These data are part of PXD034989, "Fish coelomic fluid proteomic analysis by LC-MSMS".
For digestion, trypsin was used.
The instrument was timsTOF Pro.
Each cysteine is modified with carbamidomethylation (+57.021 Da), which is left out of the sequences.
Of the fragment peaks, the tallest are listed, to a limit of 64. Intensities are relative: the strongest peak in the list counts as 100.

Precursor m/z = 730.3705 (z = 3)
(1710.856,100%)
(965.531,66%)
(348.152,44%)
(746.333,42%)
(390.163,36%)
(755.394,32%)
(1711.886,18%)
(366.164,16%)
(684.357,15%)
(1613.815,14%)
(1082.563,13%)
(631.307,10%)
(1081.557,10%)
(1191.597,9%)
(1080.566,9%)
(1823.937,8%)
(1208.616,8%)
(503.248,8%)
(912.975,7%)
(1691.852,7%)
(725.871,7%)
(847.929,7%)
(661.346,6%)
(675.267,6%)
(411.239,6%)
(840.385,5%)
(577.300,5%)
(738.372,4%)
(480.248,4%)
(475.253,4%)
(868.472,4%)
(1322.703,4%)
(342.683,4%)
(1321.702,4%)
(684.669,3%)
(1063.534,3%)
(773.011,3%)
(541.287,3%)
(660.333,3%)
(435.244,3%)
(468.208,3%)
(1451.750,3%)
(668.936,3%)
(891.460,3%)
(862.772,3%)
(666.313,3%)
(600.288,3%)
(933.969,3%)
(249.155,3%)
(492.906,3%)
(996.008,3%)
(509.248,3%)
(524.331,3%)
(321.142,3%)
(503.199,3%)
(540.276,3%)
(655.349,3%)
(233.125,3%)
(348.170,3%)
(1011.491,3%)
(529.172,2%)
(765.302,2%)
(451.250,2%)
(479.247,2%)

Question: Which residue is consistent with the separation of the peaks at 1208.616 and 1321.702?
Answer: The two peaks differ by 113.086; this matches leucine or isoleucine (L/I), residue mass 113.084.

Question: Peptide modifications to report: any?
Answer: No, none.

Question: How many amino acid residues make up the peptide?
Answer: Length: 18 residues.

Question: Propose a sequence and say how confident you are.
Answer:
1. TTYIPYELQDPIACLHVR (confidence 0.99)

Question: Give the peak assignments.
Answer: 1710.856 is y_14 | 965.531 is y_8 | 348.152 is b_3-H2O | 746.333 is int PYELQD | 390.163 is int PYE | 755.394 is y_6 | 366.164 is b_3 | 684.357 is y_5 | 1613.815 is y_13 | 631.307 is int PYELQ | 1191.597 is y_10-NH3 | 1080.566 is y_9 | 1823.937 is y_15 | 1208.616 is y_10 | 503.248 is int IPYE | 725.871 is y_12++ | 661.346 is y_11++ | 411.239 is y_3 | 738.372 is y_6-NH3 | 475.253 is int TYIP | 868.472 is y_7 | 1322.703 is y_11 iso1 | 342.683 is y_5++ | 1321.702 is y_11 | 1063.534 is y_9-NH3 | 524.331 is y_4 | 451.250 is a_4 | 479.247 is b_4